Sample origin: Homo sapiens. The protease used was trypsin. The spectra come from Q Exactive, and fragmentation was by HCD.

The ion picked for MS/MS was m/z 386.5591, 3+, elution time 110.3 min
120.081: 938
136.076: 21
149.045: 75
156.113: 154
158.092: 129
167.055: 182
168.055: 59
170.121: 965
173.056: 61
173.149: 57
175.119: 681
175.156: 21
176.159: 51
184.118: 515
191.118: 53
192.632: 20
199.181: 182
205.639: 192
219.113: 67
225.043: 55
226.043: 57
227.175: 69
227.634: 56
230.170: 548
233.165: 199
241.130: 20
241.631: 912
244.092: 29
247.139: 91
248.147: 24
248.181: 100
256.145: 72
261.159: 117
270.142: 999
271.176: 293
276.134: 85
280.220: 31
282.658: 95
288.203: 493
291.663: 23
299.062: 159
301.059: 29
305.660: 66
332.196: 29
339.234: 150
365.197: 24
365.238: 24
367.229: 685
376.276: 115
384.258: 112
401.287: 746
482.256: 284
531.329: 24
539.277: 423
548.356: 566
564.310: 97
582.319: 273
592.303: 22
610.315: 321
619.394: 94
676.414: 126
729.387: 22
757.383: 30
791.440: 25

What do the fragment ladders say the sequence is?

A precursor at m/z 386.5591 with charge 3+ means a neutral mass of 1156.655 Da.

y ladder, starting at 19.018 for water plus a proton, read from the C-terminus:
y1 175.119: +156.101 = R
y2 288.203: +113.084 = L/I
y3 401.287: +113.084 = L/I
y4 548.356: +147.069 = F
y5 619.394: +71.038 = A
y6 676.414: +57.020 = G
y7 791.440: +115.026 = D
Gap from the last y ion to MH+: 366.22 = H with the terminal +229.16

b fragments, read from the N-terminus, starting with one proton (1.007):
b1 367.229: +366.222 = H with the terminal +229.16
b2 482.256: +115.027 = D
b3 539.277: +57.021 = G
b4 610.315: +71.038 = A
b5 757.383: +147.068 = F
MH+ - H2O - last b ion: 382.27 = a stretch that the mass alone does not identify

With a calculated mass of 1156.656 Da, (+229.16)-HDGAFLIR is the matched peptide. These steps cannot tell L from I.

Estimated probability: 99%
Fragment assignments: imm(F) = 120.081 | y_1-NH3 = 158.092 | internal-DG = 173.056 | y_1 = 175.119 | b_1++ = 184.118 | internal-AF-CO = 191.118 | y_3-NH3++ = 192.632 | internal-LI-CO = 199.181 | internal-AF = 219.113 | internal-LI = 227.175 | intact tag = 230.170 | internal-FL-CO = 233.165 | b_2++ = 241.631 | internal-DGA = 244.092 | internal-FL = 261.159 | b_3++ = 270.142 | y_2-NH3 = 271.176 | internal-GAF = 276.134 | y_2 = 288.203 | b_4++ = 305.660 | internal-AFL = 332.196 | a_1 = 339.234 | b_1 = 367.229 | y_3-NH3 = 384.258 | y_3 = 401.287 | b_2 = 482.256 | y_4-NH3 = 531.329 | b_3 = 539.277 | y_4 = 548.356 | a_4 = 582.319 | b_4-H2O = 592.303 | b_4 = 610.315 | y_5 = 619.394 | y_6 = 676.414 | a_5 = 729.387 | b_5 = 757.383 | y_7 = 791.440